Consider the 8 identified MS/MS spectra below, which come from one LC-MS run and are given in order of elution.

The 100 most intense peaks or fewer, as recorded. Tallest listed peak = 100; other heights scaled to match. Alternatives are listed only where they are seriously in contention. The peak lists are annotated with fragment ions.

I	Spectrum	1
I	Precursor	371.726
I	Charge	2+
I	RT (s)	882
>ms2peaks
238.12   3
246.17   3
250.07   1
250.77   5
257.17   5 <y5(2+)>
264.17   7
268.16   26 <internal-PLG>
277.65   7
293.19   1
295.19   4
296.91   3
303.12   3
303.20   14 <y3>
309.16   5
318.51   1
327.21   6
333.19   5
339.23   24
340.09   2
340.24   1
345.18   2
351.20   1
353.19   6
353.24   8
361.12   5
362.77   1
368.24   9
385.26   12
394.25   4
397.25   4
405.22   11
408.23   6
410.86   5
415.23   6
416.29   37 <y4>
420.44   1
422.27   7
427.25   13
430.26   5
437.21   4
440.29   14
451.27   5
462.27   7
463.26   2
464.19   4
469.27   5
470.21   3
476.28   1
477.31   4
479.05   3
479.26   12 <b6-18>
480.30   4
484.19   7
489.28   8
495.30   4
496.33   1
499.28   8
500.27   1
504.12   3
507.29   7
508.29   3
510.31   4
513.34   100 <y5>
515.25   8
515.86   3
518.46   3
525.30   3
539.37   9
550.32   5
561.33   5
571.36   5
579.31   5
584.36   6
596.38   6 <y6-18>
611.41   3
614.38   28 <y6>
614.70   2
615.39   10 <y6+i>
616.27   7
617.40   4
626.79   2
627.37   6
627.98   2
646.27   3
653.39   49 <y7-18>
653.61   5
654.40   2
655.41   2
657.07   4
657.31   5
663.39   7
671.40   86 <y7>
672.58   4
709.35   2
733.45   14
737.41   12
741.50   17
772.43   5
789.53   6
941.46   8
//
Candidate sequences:
  AGTPLGVK	98%

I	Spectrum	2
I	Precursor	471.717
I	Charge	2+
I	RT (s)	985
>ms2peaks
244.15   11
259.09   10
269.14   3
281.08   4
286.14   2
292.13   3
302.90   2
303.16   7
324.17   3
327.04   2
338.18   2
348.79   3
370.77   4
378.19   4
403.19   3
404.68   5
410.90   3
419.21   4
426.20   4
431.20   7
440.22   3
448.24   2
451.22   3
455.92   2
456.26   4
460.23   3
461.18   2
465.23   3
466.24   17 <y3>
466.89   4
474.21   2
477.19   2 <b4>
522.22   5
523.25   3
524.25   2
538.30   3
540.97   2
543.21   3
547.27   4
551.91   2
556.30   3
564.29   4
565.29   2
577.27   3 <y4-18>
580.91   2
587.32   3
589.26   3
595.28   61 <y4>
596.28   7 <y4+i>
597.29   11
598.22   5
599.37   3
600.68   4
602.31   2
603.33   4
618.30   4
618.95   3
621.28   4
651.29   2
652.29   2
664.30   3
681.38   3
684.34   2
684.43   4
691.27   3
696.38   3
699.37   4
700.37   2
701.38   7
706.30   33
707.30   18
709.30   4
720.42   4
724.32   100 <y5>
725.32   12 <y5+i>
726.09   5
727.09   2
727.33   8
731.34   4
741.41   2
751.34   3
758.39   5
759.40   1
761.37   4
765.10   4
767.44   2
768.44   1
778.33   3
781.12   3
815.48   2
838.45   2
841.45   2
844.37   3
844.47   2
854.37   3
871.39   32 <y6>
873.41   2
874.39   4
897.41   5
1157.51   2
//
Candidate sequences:
  AFEEYQR	95%

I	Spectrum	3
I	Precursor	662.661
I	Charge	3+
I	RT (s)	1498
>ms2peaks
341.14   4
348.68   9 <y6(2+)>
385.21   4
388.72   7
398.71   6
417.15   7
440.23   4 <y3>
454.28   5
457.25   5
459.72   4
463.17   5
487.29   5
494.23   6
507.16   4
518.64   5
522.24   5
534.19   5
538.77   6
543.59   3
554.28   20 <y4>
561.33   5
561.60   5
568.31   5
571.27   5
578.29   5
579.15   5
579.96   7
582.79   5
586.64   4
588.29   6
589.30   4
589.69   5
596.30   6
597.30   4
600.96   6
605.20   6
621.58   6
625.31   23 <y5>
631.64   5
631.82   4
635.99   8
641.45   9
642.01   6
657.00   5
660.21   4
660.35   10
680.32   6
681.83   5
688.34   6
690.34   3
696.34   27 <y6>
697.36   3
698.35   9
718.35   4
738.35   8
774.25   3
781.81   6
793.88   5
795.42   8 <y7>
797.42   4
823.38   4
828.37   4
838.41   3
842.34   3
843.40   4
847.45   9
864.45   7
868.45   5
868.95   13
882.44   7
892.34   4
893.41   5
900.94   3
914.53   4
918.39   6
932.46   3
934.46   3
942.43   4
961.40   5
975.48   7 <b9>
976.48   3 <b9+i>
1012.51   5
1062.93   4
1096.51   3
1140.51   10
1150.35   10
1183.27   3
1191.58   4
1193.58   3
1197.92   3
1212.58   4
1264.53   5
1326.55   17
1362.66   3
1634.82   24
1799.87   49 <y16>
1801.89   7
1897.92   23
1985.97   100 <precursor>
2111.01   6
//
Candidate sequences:
  SVTAM[+15.9949]RLAEESVAANHQR	90%

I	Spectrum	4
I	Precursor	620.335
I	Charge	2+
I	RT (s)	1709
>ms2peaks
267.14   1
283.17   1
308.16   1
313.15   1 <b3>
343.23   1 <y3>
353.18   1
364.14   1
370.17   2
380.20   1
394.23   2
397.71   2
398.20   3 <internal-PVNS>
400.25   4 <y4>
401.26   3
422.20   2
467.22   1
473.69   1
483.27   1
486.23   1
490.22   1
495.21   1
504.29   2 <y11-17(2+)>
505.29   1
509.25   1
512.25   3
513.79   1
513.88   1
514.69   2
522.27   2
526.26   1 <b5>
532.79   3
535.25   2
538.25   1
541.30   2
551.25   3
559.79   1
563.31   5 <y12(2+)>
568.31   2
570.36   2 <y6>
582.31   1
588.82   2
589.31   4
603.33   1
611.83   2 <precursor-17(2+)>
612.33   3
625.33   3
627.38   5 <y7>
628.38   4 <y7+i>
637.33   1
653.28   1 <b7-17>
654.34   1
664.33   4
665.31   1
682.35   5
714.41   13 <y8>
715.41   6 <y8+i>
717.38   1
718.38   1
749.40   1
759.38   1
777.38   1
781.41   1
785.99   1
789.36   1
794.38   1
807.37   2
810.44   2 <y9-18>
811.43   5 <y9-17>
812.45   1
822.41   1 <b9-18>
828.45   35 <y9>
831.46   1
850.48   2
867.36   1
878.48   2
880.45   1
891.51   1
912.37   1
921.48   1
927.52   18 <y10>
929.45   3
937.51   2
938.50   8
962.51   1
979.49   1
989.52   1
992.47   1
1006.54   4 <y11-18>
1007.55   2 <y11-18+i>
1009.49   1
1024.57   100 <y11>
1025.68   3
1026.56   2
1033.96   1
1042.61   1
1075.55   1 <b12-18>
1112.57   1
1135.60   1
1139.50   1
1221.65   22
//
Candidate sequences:
  NTPVNSGGIGPVK	99%

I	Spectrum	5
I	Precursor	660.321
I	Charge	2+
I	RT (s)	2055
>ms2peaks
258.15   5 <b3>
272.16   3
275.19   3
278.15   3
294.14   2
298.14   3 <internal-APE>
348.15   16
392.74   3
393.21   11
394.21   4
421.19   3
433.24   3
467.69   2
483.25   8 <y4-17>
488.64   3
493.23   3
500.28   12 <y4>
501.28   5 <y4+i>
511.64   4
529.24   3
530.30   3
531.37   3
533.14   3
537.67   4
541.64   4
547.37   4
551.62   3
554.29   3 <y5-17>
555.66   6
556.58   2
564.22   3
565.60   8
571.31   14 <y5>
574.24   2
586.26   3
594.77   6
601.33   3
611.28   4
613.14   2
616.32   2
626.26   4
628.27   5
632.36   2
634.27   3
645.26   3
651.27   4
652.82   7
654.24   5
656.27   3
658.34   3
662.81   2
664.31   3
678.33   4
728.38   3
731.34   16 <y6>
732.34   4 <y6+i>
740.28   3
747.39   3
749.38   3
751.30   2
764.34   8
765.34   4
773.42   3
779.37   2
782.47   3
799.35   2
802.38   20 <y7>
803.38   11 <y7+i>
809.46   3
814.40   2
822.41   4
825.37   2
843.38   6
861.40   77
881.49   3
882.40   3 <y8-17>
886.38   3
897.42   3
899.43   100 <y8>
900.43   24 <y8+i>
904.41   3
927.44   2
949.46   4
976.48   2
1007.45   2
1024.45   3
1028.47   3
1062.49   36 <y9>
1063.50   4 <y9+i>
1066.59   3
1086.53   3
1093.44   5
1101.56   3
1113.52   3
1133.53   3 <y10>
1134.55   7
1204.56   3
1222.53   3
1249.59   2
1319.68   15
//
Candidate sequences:
  VSAYPAC[+57.0215]APEVR	99%

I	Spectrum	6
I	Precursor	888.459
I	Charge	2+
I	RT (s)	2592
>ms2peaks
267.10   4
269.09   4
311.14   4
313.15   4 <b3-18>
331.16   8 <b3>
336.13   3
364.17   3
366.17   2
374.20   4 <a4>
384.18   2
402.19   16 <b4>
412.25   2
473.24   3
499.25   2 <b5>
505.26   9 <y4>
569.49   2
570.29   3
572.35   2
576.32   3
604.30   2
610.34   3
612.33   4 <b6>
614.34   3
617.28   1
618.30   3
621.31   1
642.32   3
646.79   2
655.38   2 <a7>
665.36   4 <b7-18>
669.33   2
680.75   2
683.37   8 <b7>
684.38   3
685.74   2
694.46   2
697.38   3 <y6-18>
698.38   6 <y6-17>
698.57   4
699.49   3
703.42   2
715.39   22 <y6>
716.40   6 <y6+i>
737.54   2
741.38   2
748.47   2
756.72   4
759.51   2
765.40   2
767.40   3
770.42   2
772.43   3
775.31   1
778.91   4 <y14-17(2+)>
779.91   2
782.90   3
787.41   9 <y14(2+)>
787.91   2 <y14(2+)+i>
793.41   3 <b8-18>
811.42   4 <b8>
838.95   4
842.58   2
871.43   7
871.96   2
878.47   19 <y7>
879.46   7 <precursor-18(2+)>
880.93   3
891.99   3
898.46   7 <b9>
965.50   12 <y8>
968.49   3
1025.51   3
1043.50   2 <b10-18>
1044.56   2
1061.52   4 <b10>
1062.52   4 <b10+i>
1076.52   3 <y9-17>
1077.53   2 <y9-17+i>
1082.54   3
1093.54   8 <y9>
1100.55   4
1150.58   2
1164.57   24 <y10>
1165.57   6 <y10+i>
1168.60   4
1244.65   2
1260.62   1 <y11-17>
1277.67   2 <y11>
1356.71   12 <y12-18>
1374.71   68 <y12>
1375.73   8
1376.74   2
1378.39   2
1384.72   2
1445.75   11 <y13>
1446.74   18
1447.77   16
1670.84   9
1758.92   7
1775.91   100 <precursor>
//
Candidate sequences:
  TTQAPIAQSYPLTEQK	99%

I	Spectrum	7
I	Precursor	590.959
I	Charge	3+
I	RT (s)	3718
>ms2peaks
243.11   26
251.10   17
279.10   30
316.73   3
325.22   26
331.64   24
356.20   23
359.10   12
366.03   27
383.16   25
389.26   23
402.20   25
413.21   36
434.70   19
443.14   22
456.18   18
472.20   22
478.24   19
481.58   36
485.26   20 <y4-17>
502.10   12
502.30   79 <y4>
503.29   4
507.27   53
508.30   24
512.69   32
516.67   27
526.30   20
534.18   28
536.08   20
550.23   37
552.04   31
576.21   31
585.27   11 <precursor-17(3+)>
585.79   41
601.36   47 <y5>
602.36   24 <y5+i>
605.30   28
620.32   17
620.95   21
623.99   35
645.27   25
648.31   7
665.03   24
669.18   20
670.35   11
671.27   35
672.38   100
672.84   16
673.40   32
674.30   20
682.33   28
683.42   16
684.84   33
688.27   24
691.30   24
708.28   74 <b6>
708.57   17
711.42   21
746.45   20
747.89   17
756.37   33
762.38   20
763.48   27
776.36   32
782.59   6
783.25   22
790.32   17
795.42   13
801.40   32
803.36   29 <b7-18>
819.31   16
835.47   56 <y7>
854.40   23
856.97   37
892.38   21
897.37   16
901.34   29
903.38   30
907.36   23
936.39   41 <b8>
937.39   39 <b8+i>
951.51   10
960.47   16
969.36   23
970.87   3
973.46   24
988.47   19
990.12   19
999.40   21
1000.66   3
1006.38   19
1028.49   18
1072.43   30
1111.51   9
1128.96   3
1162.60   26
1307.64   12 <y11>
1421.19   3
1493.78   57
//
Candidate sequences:
  FTTNEDIDYAVNQIK	90%

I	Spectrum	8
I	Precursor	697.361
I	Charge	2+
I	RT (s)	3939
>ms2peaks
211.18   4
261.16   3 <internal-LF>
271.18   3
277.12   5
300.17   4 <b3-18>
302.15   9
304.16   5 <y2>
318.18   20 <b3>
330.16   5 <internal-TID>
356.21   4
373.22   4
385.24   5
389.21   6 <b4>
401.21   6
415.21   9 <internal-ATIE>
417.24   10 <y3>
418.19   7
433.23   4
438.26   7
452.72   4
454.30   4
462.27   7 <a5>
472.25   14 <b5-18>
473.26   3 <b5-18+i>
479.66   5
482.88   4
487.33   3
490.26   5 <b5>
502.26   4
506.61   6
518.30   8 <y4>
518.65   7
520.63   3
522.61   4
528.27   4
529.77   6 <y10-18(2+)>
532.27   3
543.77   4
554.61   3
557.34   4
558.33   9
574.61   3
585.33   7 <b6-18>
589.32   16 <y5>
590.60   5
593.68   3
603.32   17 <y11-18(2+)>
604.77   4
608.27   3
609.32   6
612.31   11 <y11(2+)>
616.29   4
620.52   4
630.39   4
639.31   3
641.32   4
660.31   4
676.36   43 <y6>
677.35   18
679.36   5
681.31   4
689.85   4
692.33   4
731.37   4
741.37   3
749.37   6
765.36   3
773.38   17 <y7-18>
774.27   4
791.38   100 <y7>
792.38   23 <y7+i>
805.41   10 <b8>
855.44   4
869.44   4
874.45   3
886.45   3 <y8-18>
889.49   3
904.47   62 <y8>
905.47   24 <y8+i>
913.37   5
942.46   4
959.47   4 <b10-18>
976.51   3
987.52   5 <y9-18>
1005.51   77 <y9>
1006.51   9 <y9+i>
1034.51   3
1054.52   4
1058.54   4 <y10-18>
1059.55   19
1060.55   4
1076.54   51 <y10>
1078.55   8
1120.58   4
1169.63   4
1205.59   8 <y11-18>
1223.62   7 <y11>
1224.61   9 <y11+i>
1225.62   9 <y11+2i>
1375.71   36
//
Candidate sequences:
  GLFATIDSATIER	99%

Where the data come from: Protein cleavage by trypsin. The instrument in this experiment was timsTOF Pro.